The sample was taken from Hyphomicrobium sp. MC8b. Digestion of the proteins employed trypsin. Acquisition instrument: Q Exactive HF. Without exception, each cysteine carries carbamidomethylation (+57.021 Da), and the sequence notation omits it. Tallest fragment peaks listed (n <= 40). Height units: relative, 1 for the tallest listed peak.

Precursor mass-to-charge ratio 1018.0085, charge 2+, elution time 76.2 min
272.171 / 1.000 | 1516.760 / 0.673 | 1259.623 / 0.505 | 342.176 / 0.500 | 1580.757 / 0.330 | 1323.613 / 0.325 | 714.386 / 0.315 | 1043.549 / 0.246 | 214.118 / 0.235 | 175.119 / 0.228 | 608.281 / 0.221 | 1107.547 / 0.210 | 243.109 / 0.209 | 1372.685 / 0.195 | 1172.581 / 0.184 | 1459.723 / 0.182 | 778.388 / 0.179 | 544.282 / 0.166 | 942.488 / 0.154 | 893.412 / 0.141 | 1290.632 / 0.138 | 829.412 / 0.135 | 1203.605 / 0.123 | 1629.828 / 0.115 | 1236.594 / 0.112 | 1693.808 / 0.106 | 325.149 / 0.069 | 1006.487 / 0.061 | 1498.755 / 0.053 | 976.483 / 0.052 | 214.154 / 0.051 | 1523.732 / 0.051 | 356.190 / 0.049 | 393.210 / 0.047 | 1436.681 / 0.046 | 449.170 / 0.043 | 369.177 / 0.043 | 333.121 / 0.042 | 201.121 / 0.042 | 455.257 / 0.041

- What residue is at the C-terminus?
  Arginine, symbol R.

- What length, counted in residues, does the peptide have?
  19 residues in total.

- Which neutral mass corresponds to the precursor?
  (m/z − 1.00728) × 2 = 2034.002 Da.

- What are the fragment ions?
  y1 at 175.119, y5 at 608.281, y7 at 778.388, y8 at 893.412, y9 at 1006.487, y10 at 1107.547, y11 at 1236.594, y12 at 1323.613, y13 at 1436.681, y14 at 1523.732, y15 at 1580.757, b2 at 214.118, b3 at 342.176, b4 at 455.257, y5-CH4SO at 544.282, y7-CH4SO at 714.386, y8-CH4SO at 829.412, y10-CH4SO at 1043.549, y11-CH4SO at 1172.581, y12-CH4SO at 1259.623, y15-CH4SO at 1516.760, b3-NH3 at 325.149, NQI internal at 356.190

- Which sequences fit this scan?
    VNQIGSLSETLDAVSM(ox)AQR	0.99

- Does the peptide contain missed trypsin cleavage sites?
  Missed cleavages: none.

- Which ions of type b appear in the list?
  b2, b3 and b4.